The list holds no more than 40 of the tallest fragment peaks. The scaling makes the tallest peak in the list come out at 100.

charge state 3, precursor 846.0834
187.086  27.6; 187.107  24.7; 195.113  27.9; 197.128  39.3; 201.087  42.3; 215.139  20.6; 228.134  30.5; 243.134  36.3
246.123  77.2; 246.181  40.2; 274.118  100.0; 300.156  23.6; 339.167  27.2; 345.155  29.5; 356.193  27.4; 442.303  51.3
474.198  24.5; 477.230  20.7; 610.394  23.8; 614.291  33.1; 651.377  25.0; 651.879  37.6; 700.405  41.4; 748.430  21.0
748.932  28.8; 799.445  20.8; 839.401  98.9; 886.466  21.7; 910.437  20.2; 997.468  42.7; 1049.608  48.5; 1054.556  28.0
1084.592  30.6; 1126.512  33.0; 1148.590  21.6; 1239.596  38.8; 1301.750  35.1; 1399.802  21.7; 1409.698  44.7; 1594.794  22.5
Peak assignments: 477.230 is y4 | 614.291 is y5 | 839.401 is y7 | 910.437 is y8 | 997.468 is y9 | 1126.512 is y10 | 1239.596 is y11 | 1409.698 is y13 | 1594.794 is y15 | 274.118 is b2 | 345.155 is b3 | 474.198 is b4 | 246.123 is a2 | 201.087 is internal AE | 215.139 is internal LE-CO | 228.134 is internal VQ | 243.134 is internal LE | 300.156 is internal AEV | 356.193 is internal VQQ
Top candidate: SWAEVQQINAGLLESAPQHTNDK (0.99)
Mods: none | Calculated mass: 2535.2354 Da | Precursor mass error: -2.8 ppm | Matched intensity: 54% | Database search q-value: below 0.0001 | Source protein: Chemotaxis methyl-accepting receptor HlyB-like 4HB MCP domain-containing protein (CT1401, Q8KCL4) | Protein positions: 123-145 | Stretches of unproven order: S1-W2, V5-I8, N9-A10, G11-L12, P17-Q18, T20-K23

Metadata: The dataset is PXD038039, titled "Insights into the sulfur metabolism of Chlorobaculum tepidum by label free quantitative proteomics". Biological source: Chlorobaculum tepidum TLS. Conditions of this sample: material: whole cell lysate; time: 20 hours post incubation. Proteins were cut into peptides with trypsin. Ion dissociation was performed by HCD.